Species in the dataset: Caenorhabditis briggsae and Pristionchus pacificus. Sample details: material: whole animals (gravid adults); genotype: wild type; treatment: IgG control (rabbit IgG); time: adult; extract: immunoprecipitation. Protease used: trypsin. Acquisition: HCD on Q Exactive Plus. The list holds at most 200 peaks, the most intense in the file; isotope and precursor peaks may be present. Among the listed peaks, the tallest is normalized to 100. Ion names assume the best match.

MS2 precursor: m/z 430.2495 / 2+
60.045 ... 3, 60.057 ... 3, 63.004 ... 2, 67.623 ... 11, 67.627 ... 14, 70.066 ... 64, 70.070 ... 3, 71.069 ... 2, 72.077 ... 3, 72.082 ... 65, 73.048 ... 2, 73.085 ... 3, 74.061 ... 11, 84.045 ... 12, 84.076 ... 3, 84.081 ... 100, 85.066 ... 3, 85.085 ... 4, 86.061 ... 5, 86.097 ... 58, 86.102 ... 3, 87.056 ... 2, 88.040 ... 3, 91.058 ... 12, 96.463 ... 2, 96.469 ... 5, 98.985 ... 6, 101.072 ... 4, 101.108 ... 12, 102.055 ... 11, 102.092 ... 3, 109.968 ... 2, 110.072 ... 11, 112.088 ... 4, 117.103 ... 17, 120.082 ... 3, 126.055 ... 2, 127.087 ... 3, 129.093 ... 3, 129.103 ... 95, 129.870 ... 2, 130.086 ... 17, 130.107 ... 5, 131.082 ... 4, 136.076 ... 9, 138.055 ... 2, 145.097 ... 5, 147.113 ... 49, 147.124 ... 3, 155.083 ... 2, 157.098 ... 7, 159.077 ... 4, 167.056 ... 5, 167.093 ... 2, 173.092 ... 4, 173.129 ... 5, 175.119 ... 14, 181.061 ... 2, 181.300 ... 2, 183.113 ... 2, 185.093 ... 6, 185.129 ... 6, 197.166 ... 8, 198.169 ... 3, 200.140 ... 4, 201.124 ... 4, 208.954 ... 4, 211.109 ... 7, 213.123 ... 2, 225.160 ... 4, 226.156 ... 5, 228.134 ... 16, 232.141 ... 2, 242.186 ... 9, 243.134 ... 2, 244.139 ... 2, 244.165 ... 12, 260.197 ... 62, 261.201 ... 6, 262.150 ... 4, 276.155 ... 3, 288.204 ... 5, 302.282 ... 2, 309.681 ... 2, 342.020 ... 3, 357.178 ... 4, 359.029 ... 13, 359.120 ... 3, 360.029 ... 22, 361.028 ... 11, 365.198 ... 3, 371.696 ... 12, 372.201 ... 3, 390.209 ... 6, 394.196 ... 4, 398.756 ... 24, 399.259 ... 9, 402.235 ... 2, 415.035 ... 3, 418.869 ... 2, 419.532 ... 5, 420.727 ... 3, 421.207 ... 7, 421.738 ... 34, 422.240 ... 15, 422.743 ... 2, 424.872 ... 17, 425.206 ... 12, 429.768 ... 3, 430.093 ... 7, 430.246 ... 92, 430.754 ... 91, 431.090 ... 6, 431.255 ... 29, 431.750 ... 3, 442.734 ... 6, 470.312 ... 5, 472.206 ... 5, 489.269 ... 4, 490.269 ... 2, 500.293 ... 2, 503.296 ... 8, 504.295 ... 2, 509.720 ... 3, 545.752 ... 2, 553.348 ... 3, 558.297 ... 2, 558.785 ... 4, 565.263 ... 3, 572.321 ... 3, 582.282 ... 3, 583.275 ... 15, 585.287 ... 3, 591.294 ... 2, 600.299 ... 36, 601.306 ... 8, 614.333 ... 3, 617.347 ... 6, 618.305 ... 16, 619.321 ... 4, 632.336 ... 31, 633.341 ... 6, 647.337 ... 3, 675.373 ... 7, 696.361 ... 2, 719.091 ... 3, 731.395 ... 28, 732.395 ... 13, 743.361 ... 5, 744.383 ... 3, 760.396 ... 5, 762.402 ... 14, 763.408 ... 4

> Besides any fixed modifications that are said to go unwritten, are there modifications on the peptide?
No modifications to list.

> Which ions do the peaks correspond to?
{"147.11": "y1", "260.20": "y2", "489.27": "y4", "618.31": "y5", "731.40": "y6", "242.19": "b2", "600.30": "b5", "129.10": "y1-18", "130.09": "y1-17", "225.16": "b2-17", "583.28": "b5-17", "696.36": "b6-17", "101.11": "a1", "421.74": "precursor-17^2", "430.25": "precursor^2", "359.12": "END internal", "472.21": "LEND internal", "84.05": "immonium E-18", "84.08": "immonium K-17", "86.10": "immonium L/I", "87.06": "immonium N", "88.04": "immonium D", "102.06": "immonium E", "85.09": "immonium K-17+i", "130.11": "y1-18+i", "261.20": "y2+i", "422.24": "precursor-17^2+i", "422.74": "precursor-17^2+2i", "490.27": "y4+i", "601.31": "b5+i", "732.40": "y6+i"}

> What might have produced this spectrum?
KLENDLK - good
Probable co-eluting peptide: VQEIQSR (2+), giving y1 175.12, b2 228.13, y2 262.15, b3 357.18, y3 390.21, y4 503.30, y5 632.34, y6 760.40